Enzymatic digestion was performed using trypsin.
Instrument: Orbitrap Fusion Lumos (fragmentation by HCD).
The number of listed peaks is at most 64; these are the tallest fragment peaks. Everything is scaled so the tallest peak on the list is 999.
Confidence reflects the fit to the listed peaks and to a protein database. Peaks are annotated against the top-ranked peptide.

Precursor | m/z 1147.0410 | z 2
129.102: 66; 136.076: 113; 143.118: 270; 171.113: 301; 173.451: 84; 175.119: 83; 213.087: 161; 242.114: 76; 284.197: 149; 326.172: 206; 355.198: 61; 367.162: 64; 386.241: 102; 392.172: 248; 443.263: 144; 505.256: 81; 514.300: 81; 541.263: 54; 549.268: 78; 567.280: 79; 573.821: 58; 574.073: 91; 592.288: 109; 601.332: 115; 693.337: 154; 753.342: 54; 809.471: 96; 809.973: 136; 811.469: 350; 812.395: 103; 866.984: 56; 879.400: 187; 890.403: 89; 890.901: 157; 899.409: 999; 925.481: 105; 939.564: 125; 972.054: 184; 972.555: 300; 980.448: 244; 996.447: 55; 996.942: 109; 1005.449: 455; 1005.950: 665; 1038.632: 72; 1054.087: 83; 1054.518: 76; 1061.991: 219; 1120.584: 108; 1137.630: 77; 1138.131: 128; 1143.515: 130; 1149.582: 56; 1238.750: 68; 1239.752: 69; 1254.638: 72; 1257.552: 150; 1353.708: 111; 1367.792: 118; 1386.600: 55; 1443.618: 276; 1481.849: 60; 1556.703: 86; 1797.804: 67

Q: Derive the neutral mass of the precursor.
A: 2292.067 Da, the result of (m/z minus 1.00728) times 2.

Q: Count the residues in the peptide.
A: Peptide length = 22 residues.

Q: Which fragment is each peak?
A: 175.12 = y1 +R, 392.17 = y3 +GC(cam), 505.26 = y4 +I, 592.29 = y5 +S, 693.34 = y6 +T, 879.40 = y8 +GE, 980.45 = y9 +T, 1143.52 = y10 +Y, 1257.55 = y11 +N, 1386.60 = y12 +E, 1443.62 = y13 +G, 1556.70 = y14 +L, 1797.80 = y17 +PGS, 899.41 = y17^2, 1005.45 = y19^2 +PD, 1061.99 = y20^2 +L, 171.11 = b2 +AV, 284.20 = b3 +L, 890.40 = y17-H2O^2, 890.90 = y17-NH3^2, 996.45 = y19-H2O^2, 996.94 = y19-NH3^2, 143.12 = a2, 213.09 = int. PD, 242.11 = int. PGS, 326.17 = int. LPD, 355.20 = int. PGSL, 367.16 = int. PDPG, 541.26 = int. PGSLGE, 567.28 = int. PDPGSL, 136.08 = imm(Y), 1005.95 = y19^2 iso1

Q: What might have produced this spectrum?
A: AVLPDPGSLGENYTGETSIGC(cam)R - 99%
Likely co-fragmented peptide: VSYPIDHIESIVKPISAGPAAK [z=2] - 386.24 = y4, 443.26 = y5, 514.30 = y6, 601.33 = y7, 811.47 = y9, 812.40 = b7, 925.48 = b8, 939.56 = y10, 1038.63 = y11, 1054.52 = b9, 1238.75 = y13, 1254.64 = b11, 1353.71 = b12, 1367.79 = y14